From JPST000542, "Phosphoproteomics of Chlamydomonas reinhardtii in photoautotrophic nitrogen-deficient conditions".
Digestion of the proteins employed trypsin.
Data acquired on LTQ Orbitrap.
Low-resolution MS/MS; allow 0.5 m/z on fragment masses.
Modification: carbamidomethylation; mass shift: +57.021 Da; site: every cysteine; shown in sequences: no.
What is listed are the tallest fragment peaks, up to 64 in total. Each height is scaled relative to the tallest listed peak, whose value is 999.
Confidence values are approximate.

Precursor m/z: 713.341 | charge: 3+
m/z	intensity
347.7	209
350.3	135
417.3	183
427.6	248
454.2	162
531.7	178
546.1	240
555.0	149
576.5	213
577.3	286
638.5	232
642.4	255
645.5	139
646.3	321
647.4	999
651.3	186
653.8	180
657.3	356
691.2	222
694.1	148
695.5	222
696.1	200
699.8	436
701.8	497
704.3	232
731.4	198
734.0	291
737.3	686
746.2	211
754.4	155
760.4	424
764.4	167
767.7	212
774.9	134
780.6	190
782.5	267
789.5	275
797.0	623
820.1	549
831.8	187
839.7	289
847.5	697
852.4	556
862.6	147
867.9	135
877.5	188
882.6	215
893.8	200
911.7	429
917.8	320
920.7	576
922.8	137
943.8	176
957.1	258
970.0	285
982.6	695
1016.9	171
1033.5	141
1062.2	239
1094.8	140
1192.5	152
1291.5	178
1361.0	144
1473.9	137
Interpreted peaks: 417.3 y3 +LER | 546.1 y4 +E | 647.4 y5 +T | 760.4 y6 +L | 847.5 y7 +S | 920.7 y19^2 | 970.0 y20^2 +V | 782.5 b11 | 839.7 b12 +G | 1192.5 b15 +GS[Phospho]E | 1291.5 b16 +V | 646.3 b16^2 | 797.0 b19^2 +SLT | 917.8 b21^2 +EL | 982.6 b22^2 +E | 694.1 y14-98^2 | 764.4 b11-18 | 737.3 b18-18^2 | 852.4 b20-18^2
Likeliest peptide: AGAVGAGVAGAGGS[Phospho]EVSLTELER
Match probability: 99%
Formula: C85H145N26O36P | Monoisotopic mass: 2137.0052 Da | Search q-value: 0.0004